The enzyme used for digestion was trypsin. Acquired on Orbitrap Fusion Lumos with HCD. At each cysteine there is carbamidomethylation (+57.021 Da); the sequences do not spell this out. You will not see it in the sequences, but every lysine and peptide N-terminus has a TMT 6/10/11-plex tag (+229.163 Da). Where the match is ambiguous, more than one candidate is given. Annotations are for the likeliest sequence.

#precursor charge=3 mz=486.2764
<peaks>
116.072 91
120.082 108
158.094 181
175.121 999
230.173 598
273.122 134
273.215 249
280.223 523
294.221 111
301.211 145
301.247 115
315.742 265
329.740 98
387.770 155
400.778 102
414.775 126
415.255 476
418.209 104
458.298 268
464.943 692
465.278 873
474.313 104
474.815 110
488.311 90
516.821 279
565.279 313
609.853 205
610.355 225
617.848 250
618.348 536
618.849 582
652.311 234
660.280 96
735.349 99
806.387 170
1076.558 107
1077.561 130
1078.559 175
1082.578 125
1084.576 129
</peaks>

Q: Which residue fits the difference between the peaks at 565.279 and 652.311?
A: The gap equals 87.032 and corresponds to serine (S), which has a residue mass of 87.032.

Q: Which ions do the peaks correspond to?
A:
y1: 175.121
y4: 418.209
y5: 565.279
y6: 652.311
b1^2: 294.221
b2^2: 329.740
y1-NH3: 158.094
y2-NH3: 273.122
y7-CH4SO: 735.349
y8-CH4SO: 806.387
p-CH4SO^3: 464.943
immonium F: 120.082
cleaved tag: 230.173
p-CH4SO^3 13C: 465.278

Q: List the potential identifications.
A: KAM(ox)SFGADR
Assignment confidence: very strong, 99%